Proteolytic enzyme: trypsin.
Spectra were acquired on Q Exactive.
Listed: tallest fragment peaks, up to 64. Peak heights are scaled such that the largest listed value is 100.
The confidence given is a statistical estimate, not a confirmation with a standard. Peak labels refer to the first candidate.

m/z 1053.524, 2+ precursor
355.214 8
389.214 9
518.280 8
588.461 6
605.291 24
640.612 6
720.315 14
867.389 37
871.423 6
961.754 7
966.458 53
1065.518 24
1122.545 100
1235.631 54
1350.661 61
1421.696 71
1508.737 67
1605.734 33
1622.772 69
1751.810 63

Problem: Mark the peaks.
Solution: y10 at 1122.545 | y13 at 1421.696 | y15 at 1622.772 | y14 at 1508.737 | y16 at 1751.810 | y12 at 1350.661 | y11 at 1235.631 | y8 at 966.458 | y7 at 867.389 | y15-NH3 at 1605.734 | y9 at 1065.518 | y5 at 605.291 | y6 at 720.315 | y3 at 389.214 | b9 at 871.423

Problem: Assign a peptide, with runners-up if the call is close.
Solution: AAVLENSADLGVVFDTDVDR - 99%